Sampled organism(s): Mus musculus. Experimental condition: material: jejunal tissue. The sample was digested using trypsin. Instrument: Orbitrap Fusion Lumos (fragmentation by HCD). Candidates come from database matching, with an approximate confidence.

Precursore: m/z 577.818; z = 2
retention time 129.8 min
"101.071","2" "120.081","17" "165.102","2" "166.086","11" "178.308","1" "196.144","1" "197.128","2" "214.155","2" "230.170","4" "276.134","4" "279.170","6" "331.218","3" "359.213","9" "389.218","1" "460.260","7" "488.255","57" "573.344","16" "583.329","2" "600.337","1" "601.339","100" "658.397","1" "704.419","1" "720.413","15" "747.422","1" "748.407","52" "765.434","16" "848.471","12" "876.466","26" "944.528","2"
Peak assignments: 101.071 -> Imm-Q; 120.081 -> Imm-F; 166.086 -> y1+; 230.170 -> cleaved tag; 276.134 -> int. FQ; 279.170 -> y2+; 331.218 -> a1+; 359.213 -> b1+; 389.218 -> y3-H2O+; 460.260 -> a2+; 488.255 -> b2+; 573.344 -> a3+; 583.329 -> b3-H2O+; 601.339 -> b3+; 720.413 -> a4+; 748.407 -> b4+; 848.471 -> a5+; 876.466 -> b5+
Likeliest peptide: [TMT6plex]-EELFQLF, probability 0.99
Elemental formula: C53[13C]4H84N9[15N]O15
Monoisotopic mass: 1153.6222 Da
Backbone bonds with an ion: 6 of 6
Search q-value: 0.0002
Protein: Ketohexokinase (Khk, P97328)
Taxon: Mus musculus
Observed mass: 1153.621 Da